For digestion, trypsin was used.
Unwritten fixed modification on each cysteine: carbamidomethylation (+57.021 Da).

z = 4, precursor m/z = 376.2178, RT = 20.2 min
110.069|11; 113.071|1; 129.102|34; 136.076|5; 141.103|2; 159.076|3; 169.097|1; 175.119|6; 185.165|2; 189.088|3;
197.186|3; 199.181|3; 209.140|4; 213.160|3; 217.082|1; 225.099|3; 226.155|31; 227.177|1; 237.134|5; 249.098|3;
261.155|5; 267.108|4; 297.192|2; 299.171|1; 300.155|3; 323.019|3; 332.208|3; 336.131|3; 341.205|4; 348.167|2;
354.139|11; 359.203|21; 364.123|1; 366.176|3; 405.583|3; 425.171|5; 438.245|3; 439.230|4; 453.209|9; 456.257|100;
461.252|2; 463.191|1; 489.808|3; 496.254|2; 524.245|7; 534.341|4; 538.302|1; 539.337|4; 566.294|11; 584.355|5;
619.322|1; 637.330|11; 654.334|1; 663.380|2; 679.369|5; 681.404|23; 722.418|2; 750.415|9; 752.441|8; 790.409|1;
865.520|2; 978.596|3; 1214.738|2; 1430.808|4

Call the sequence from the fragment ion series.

The neutral mass is 1500.842 Da for the 4+ precursor at m/z 376.2178.

y-ion series, C-terminus onward, starting at 19.018 (water plus a proton):
y1 175.119: +156.101 = R
y3 359.203: +184.084 = a gap consistent with P + S
y4 456.257: +97.054 = P
y5 584.355: +128.098 = K
y6 681.404: +97.049 = P
y7 752.441: +71.037 = A
y8 865.520: +113.079 = L/I
y? 1214.738: +349.218 = unidentified residues
y? 1430.808: +216.070 = a gap consistent with D + T, or E + S
Delta mass, final y ion to intact peptide (MH+): 71.04 = A

b series read N-terminus first; origin at a proton (1.007):
b2 159.076: +158.069 = a gap consistent with A + S, or G + T
b? 524.245: +365.169 = unidentified residues
b? 637.330: +113.085 = L/I
b? 750.415: +113.085 = L/I

Given the precursor mass, the b ion at 159.076 and the y ion at 1430.808 break bonds that are 87.03 apart: S
Given the precursor mass, the b ion at 159.076 and the y ion at 1214.738 break bonds that are 129.04 apart: E
Given the precursor mass, the b ion at 524.245 and the y ion at 1214.738 break bonds that are 236.13 apart: a gap consistent with H + V

Putting the steps together: ASE[236.13 Da]LLAPKP[184.084 Da]R. This is not a full sequence. Mass does not tell L from I, so L stands for either.

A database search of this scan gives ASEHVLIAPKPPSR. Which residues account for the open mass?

The gap of 236.13 is HV, calculated 236.127.
The gap of 184.084 is PS, calculated 184.085.
The peptide's calculated mass is 1500.841 Da.

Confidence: almost certain, 99%
Annotation:
* 141.10 = AP-CO internal
* 159.08 = b2
* 169.10 = AP internal
* 175.12 = y1
* 185.17 = VL-CO internal
* 189.09 = SE-CO internal
* 199.18 = LI-CO internal
* 209.14 = HV-CO internal
* 213.16 = VL internal
* 217.08 = SE internal
* 226.16 = PK internal
* 227.18 = LI internal
* 237.13 = HV internal
* 249.10 = EH-H2O internal
* 267.11 = EH internal
* 297.19 = APK internal
* 336.13 = SEH-H2O internal
* 341.21 = y6++
* 348.17 = EHV-H2O internal
* 354.14 = SEH internal
* 359.20 = y3
* 366.18 = EHV internal
* 405.58 = y11+++
* 438.25 = y4-H2O
* 439.23 = y4-NH3
* 453.21 = SEHV internal
* 456.26 = y4
* 489.81 = y9++
* 496.25 = a5
* 524.25 = b5
* 539.34 = y10++
* 584.36 = y5
* 619.32 = b6-H2O
* 637.33 = b6
* 681.40 = y6
* 722.42 = a7
* 750.42 = b7
* 752.44 = y7
* 865.52 = y8
* 1214.74 = y11
* 1430.81 = y13